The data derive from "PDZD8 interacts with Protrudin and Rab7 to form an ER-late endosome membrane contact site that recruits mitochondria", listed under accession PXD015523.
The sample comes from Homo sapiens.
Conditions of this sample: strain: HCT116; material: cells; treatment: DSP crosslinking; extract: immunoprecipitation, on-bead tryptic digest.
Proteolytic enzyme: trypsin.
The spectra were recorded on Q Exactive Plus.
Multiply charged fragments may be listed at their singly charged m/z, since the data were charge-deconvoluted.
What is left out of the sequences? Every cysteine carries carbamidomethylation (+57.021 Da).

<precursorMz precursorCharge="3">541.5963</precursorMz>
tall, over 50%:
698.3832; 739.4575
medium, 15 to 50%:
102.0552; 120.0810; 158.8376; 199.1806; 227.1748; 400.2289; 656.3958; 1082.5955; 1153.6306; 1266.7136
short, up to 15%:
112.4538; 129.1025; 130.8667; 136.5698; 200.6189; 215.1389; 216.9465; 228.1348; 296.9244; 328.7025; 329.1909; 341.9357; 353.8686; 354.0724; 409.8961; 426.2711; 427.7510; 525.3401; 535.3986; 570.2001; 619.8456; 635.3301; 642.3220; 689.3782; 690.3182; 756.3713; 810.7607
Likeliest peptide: CFFDIAINNQPAGR (0.90)
Modifications: only the fixed ones
Calculated monoisotopic mass: 1621.7671 Da
Mass error: -0.0 ppm
Protein: Peptidyl-prolyl cis-trans isomerase G (PPIG, Q13427)
Species: Homo sapiens
Measured neutral mass: 1621.767 Da
Identified fragments: {"y(4)": 400.2289, "y(4)++": 200.6189, "y(7) +NNQ": 756.3713, "b(4)": 570.2001, "immonium F": 120.0810}